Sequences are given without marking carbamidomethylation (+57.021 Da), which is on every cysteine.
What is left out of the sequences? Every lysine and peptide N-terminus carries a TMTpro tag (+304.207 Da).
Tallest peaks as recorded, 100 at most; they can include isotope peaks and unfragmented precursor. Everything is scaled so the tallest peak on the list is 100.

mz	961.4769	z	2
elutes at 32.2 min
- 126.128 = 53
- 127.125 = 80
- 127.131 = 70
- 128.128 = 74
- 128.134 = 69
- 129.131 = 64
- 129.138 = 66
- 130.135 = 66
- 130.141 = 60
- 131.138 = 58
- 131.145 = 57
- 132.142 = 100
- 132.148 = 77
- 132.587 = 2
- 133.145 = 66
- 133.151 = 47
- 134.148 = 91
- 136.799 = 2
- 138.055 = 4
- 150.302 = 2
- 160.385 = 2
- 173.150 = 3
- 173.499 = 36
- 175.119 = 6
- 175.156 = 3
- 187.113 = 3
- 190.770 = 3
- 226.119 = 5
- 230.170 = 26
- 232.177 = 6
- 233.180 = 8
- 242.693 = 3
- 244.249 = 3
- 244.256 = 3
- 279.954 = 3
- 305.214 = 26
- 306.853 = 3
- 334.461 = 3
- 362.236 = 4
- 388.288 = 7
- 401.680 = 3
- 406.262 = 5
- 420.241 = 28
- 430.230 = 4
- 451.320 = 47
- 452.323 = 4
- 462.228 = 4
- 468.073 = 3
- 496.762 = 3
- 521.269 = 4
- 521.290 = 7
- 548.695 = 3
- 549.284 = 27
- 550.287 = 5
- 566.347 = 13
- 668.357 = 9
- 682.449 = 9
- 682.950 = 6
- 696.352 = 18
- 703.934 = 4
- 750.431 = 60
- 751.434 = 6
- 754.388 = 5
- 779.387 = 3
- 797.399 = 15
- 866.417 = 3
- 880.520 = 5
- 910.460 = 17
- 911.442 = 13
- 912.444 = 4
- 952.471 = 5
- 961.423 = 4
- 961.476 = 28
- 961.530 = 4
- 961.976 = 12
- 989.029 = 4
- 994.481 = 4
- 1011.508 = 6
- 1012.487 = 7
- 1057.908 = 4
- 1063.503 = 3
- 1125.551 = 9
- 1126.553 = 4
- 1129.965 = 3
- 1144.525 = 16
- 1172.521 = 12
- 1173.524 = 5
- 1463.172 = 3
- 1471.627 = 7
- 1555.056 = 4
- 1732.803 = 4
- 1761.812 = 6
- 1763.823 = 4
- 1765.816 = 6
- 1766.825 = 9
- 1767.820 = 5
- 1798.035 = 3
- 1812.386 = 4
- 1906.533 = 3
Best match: DEFTNTCPSDK [very strong]
PTMs: only the fixed ones; Chemical formula: C69[13C]14H130N16[15N]4O29S; Bonds covered: 9 of 10; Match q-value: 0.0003; Measured neutral mass: 1920.939 Da
Assigned peaks:
* 126.128 = reporter ion
* 127.125 = reporter ion
* 127.131 = reporter ion
* 128.128 = reporter ion
* 128.134 = reporter ion
* 129.131 = reporter ion
* 129.138 = reporter ion
* 130.135 = reporter ion
* 130.141 = reporter ion
* 131.138 = reporter ion
* 131.145 = reporter ion
* 132.142 = reporter ion
* 132.148 = reporter ion
* 133.145 = reporter ion
* 133.151 = reporter ion
* 134.148 = reporter ion
* 305.214 = cleaved tag
* 420.241 = b1
* 451.320 = y1
* 452.323 = y1 M+1
* 521.290 = a2
* 549.284 = b2
* 550.287 = b2 M+1
* 566.347 = y2
* 668.357 = a3
* 696.352 = b3
* 750.431 = y4
* 751.434 = y4 M+1
* 779.387 = b4-H2O
* 797.399 = b4
* 910.460 = y5
* 911.442 = b5
* 912.444 = b5 M+1
* 952.471 = p-H2O(2+)
* 961.476 = p(2+)
* 961.976 = p(2+) M+1
* 994.481 = b6-H2O
* 1011.508 = y6
* 1012.487 = b6
* 1125.551 = y7
* 1126.553 = y7 M+1
* 1144.525 = a7
* 1172.521 = b7
* 1173.524 = b7 M+1
* 1471.627 = b10

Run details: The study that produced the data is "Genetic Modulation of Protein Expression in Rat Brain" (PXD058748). Organism of origin: Rattus norvegicus. Recorded for this sample: material: whole brain. Digested with trypsin. Fragment spectra were generated by HCD and measured on Orbitrap Fusion.